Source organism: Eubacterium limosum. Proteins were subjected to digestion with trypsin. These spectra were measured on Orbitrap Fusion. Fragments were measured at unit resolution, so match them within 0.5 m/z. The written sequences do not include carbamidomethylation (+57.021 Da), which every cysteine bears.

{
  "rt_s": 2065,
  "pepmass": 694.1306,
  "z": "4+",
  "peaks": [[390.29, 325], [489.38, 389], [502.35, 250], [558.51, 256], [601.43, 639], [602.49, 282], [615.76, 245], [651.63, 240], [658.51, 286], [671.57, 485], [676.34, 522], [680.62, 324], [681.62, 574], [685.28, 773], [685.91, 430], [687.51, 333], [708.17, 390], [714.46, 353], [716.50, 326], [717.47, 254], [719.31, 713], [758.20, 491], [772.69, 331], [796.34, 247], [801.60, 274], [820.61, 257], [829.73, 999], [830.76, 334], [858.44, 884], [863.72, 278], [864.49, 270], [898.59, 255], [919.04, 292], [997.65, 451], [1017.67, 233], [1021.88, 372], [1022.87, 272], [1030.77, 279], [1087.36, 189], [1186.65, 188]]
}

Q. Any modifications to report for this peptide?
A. No, none.

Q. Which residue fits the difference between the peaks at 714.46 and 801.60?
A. A difference of 87.14 is observed; it matches serine (S), residue mass 87.03.

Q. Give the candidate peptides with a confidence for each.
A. ALVDHPDAVVVNEIDKEQSIVLELK (prob. 0.99)

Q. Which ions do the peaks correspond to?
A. 829.73 -> y14(2+); 858.44 -> b16(2+); 601.43 -> y5; 676.34 -> y18(3+); 758.20 -> b21(3+); 708.17 -> y12(2+); 714.46 -> y6; 687.51 -> b19(3+); 772.69 -> y13(2+); 680.62 -> b13(2+); 658.51 -> b18(3+); 602.49 -> y5 iso1; 1030.77 -> b19(2+); 801.60 -> y7; 820.61 -> y14-H2O(2+); 502.35 -> y4; 615.76 -> b12(2+) or b17(3+); 651.63 -> y11(2+); 1017.67 -> b10; 1087.36 -> b20(2+); 1186.65 -> y10

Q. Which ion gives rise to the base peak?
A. Peak m/z 829.73 -> y14(2+): the last 14 residues (NEIDKEQSIVLELK), charge 2+.

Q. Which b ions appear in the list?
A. b10, b13, b16, b18, b19, b20 and b21.

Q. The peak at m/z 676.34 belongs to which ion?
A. The m/z 676.34 peak is y18(3+), meaning the last 18 residues (AVVVNEIDKEQSIVLELK), charge 3+.

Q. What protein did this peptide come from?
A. RNA-binding protein KhpA (khpA, A0AAC9QW20), residues 11 to 35.